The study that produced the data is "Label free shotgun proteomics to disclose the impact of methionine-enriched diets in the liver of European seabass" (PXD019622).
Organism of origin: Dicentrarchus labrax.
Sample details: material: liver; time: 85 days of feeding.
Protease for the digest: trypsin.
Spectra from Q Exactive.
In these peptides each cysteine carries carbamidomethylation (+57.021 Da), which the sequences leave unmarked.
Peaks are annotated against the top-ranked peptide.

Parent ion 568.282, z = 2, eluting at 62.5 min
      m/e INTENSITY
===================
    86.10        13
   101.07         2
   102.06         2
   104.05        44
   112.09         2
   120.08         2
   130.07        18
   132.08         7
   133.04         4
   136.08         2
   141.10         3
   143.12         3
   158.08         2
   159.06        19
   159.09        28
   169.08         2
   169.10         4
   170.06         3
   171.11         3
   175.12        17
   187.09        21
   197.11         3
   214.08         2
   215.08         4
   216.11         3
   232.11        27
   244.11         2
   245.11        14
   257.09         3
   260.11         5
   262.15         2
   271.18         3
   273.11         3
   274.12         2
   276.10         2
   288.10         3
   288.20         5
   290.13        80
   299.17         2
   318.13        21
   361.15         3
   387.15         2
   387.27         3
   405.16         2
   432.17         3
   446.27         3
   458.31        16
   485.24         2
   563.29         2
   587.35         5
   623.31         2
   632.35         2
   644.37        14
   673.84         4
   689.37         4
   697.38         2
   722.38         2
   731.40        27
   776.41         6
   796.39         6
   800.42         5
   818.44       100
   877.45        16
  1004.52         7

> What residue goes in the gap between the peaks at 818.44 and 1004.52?
The match is tryptophan (W): gap 186.08, residue mass 186.08.

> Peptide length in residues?
Peptide length = 10 residues.

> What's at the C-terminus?
Arginine (R)

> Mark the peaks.
175.12 (y1); 288.20 (y2); 387.27 (y3); 458.31 (y4); 587.35 (y5); 644.37 (y6); 731.40 (y7); 818.44 (y8); 1004.52 (y9); 318.13 (b2); 405.16 (b3); 271.18 (y2-NH3); 800.42 (y8-H2O); 387.15 (b3-H2O); 290.13 (a2); 143.12 (AV-CO internal); 171.11 (AV internal); 274.12 (WS internal); 86.10 (Imm-L/I); 102.06 (Imm-E); 104.05 (Imm-M); 112.09 (Imm-R-NH3); 159.09 (Imm-W)

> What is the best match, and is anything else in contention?
MWSSGEAVLR, 99%

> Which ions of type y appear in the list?
y1, y2, y3, y4, y5, y6, y7, y8 and y9.

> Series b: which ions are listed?
b2 and b3.

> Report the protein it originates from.
Hydroxysteroid (17-beta) dehydrogenase 12b (hsd17b12b, A0A8C4IB38), residues 1 to 10.